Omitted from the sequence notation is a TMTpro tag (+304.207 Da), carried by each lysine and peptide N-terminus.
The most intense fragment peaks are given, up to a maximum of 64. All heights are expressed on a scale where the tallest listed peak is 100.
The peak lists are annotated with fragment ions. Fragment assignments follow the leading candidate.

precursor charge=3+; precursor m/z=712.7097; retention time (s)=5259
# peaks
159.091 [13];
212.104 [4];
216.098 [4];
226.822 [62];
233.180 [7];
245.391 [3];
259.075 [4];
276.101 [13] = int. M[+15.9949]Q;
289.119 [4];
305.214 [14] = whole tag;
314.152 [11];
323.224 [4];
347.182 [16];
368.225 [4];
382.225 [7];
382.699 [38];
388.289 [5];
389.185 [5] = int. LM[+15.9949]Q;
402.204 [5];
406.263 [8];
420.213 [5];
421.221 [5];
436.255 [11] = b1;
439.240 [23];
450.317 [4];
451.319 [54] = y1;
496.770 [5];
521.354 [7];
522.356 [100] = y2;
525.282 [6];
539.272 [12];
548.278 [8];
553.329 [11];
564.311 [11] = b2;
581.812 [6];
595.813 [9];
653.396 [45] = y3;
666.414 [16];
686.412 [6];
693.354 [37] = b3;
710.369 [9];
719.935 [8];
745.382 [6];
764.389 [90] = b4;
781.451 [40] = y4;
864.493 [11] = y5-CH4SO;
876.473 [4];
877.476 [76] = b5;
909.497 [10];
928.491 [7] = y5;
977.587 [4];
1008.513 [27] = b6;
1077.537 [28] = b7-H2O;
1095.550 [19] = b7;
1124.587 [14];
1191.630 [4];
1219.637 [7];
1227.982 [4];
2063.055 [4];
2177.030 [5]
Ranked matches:
  MQEALMSLM[+15.9949]QMAK, probability 99%
Modified residues: oxidation on M9
Chemical formula: C78[13C]14H160N18[15N]4O26S4
Theoretical neutral mass: 2135.1108 Da
Mass error: -1.7 ppm
Explained intensity: 59%
Bond coverage: 12 of 12
Neutral mass: 2135.107 Da

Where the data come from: Cleaved with trypsin. Acquisition instrument: Orbitrap Fusion Lumos.